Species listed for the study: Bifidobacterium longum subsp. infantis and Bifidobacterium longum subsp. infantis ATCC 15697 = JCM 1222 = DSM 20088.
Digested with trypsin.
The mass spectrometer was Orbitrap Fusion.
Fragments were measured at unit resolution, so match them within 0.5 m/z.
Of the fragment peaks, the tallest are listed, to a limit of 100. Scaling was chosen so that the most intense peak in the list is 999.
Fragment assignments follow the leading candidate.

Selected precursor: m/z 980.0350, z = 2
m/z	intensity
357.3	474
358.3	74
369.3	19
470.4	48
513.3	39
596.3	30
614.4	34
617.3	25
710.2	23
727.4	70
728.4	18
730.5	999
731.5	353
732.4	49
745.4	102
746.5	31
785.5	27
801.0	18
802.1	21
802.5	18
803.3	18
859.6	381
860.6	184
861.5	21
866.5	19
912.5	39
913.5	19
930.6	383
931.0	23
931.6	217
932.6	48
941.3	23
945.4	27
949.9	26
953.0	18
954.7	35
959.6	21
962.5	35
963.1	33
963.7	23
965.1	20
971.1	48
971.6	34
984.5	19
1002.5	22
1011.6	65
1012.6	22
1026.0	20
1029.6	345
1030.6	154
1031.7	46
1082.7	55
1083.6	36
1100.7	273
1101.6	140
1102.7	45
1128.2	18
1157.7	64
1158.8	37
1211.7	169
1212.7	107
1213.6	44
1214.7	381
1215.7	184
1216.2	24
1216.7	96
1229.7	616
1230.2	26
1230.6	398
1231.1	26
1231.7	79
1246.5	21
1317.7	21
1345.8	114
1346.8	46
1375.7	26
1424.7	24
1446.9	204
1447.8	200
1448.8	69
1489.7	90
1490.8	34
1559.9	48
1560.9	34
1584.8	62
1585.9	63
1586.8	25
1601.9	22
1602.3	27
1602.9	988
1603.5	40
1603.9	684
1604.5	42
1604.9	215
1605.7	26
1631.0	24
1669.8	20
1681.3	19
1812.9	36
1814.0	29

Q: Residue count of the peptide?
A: It has 18 residues.

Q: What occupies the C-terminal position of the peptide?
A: Lysine, symbol K.

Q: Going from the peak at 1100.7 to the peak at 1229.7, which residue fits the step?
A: Delta = 129.0; match: glutamate (E) (residue mass 129.0).

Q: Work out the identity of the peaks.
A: y3+ +PLK 357.3, y4+ +I 470.4, y6+ +PY 730.5, y7+ +E 859.6, y9+ +VA 1029.6, y10+ +Q 1157.7, y11+ +G 1214.7, y12+ +M 1345.8, y13+ +T 1446.9, y14+ +I 1559.9, y15+ +A 1631.0, b5+ 513.3, b6+ +T 614.4, b7+ +M 745.4, b8+ +G 802.5, b11+ +QVA 1100.7, b12+ +E 1229.7, b14+ +PY 1489.7, b15+ +I 1602.9, b17+ +PL 1812.9, b6-H2O+ 596.3, b7-H2O+ 727.4, b8-NH3+ 785.5, b11-H2O+ 1082.7, b12-H2O+ 1211.7, b15-H2O+ 1584.8, y8+ or b9+ 930.6, parent-H2O++ 971.1, y3+ M+1 358.3, y6+ M+1 731.5, b7+ M+1 746.5, y7+ M+1 860.6, y9+ M+1 1030.6, b11+ M+1 1101.6, y10+ M+1 1158.8, y11+ M+1 1215.7, y12+ M+1 1346.8, y13+ M+1 1447.8, b14+ M+1 1490.8, y14+ M+1 1560.9, b17+ M+1 1814.0

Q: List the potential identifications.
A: VQTAITMGQVAEPYIPLK
How sure: 0.99

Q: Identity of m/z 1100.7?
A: Ion b11+ is the peak at m/z 1100.7: the first 11 residues (VQTAITMGQVA), charge 1+.

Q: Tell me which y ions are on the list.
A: y3, y4, y6, y7, y9, y10, y11, y12, y13, y14 and y15.

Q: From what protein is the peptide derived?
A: Uridylate kinase (pyrH, Q8G484, Bifidobacterium longum), residues 101 to 118.

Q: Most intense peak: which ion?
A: The peak at m/z 730.5 is the ion y6+, which here means the last 6 residues (PYIPLK), charge 1+.